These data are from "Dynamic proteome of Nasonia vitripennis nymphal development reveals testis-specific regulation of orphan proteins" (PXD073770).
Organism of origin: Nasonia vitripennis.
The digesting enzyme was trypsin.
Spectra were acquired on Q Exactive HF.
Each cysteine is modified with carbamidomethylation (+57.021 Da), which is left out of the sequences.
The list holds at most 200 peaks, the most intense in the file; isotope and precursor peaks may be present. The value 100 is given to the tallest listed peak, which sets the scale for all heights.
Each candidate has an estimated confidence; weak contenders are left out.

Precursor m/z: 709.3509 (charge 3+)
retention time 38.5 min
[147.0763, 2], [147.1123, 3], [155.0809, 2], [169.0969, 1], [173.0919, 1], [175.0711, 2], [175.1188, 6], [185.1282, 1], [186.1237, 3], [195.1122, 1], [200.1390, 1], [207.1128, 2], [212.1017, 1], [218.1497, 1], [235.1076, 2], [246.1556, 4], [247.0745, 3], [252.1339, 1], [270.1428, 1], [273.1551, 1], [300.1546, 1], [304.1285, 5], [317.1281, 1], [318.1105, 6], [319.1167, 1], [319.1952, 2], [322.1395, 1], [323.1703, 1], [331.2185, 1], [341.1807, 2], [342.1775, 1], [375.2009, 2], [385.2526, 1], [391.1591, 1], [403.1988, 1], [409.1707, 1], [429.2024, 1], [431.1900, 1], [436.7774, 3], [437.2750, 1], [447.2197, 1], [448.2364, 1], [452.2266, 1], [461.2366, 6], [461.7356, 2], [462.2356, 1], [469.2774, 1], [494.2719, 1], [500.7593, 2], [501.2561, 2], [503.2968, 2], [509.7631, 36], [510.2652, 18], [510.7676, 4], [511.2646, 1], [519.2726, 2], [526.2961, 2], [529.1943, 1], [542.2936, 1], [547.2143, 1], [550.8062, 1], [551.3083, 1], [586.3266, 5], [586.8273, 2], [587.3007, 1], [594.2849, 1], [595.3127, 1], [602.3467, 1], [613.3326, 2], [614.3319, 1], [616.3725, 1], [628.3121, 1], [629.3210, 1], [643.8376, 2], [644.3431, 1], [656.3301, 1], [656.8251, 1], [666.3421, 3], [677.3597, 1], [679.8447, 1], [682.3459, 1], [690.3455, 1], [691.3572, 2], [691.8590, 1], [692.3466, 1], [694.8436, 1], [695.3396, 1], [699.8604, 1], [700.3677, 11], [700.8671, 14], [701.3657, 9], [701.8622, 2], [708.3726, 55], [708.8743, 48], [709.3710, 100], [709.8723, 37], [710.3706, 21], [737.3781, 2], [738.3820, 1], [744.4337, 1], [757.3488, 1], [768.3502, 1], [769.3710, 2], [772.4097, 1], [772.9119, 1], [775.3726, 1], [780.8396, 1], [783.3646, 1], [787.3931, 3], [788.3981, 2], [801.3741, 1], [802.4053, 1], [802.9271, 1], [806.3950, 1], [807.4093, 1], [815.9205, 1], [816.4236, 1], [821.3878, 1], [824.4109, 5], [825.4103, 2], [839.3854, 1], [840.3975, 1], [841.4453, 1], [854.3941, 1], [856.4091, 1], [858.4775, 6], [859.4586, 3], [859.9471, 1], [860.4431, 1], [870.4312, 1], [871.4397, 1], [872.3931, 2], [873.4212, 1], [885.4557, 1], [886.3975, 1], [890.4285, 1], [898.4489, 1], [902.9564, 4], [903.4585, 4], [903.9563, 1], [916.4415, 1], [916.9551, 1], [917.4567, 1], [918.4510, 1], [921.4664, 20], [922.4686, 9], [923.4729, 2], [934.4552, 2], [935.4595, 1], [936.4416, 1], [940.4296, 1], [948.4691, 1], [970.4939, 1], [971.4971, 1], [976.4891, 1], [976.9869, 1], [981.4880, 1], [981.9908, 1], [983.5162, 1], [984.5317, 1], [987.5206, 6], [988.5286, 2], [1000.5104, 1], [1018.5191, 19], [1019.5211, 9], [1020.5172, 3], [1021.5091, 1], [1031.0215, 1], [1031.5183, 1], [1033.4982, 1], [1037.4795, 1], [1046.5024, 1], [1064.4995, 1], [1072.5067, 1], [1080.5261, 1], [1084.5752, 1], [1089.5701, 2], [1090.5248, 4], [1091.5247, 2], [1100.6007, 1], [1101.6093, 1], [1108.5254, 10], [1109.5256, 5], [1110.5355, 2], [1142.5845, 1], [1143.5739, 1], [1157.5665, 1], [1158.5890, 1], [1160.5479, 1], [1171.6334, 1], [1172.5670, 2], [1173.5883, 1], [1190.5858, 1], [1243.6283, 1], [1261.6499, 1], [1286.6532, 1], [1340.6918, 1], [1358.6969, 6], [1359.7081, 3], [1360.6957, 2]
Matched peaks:
m/z 147.1123: y1
m/z 218.1497: y2
m/z 319.1952: y3
m/z 448.2364: y4
m/z 519.2726: y5
m/z 666.3421: y6
m/z 737.3781: y7
m/z 824.4109: y8
m/z 921.4664: y9
m/z 461.2366: y9++
m/z 1018.5191: y10
m/z 509.7631: y10++
m/z 1261.6499: y13
m/z 1358.6969: y14
m/z 679.8447: y14++
m/z 772.4097: y16++
m/z 815.9205: y17++
m/z 902.9564: y19++
m/z 976.4891: y20++
m/z 175.0711: b2
m/z 322.1395: b3
m/z 409.1707: b4
m/z 768.3502: b8
m/z 936.4416: b10
m/z 1037.4795: b11
m/z 1108.5254: b12
m/z 200.1390: y2-H2O
m/z 806.3950: y8-H2O
m/z 452.2266: y9-H2O++
m/z 1000.5104: y10-H2O
m/z 500.7593: y10-H2O++
m/z 1173.5883: y12-NH3
m/z 1243.6283: y13-H2O
m/z 1340.6918: y14-H2O
m/z 807.4093: y17-NH3++
m/z 304.1285: b3-H2O
m/z 391.1591: b4-H2O
m/z 1090.5248: b12-H2O
m/z 594.2849: b13-H2O++
m/z 147.0763: a2
m/z 1080.5261: a12
m/z 155.0809: AT-H2O internal
m/z 169.0969: PA internal
m/z 173.0919: AT internal
m/z 186.1237: GK internal
m/z 195.1122: PP internal
m/z 207.1128: SF-CO internal
m/z 235.1076: SF internal
m/z 252.1339: PAT-H2O internal
m/z 270.1428: PAT internal
m/z 273.1551: SGK internal
m/z 341.1807: PATA internal
m/z 403.1988: PSAF internal
m/z 461.7356: y9++ 13C
m/z 462.2356: y9++ 13C2
m/z 501.2561: y10-H2O++ 13C
m/z 510.2652: y10++ 13C
m/z 510.7676: y10++ 13C2
m/z 511.2646: y10++ 13C3
m/z 738.3820: y7 13C
m/z 772.9119: y16++ 13C
m/z 816.4236: y17++ 13C
m/z 825.4103: y8 13C
m/z 903.4585: y19++ 13C
m/z 903.9563: y19++ 13C2
m/z 922.4686: y9 13C
m/z 923.4729: y9 13C2
m/z 976.9869: y20++ 13C
m/z 1019.5211: y10 13C
m/z 1020.5172: y10 13C2
m/z 1091.5247: b12-H2O 13C
m/z 1109.5256: b12 13C
m/z 1110.5355: b12 13C2
m/z 1359.7081: y14 13C
Putative IDs:
* SSFSSSGKPATAPPSAFAETAK [high, 99%]
Modifications: none
Formula: C93H144N24O33
Matched intensity: 34%
Cleavages seen: 19 of 21
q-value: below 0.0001
Observed mass: 2125.031 Da
Order taken from the database: G7-K8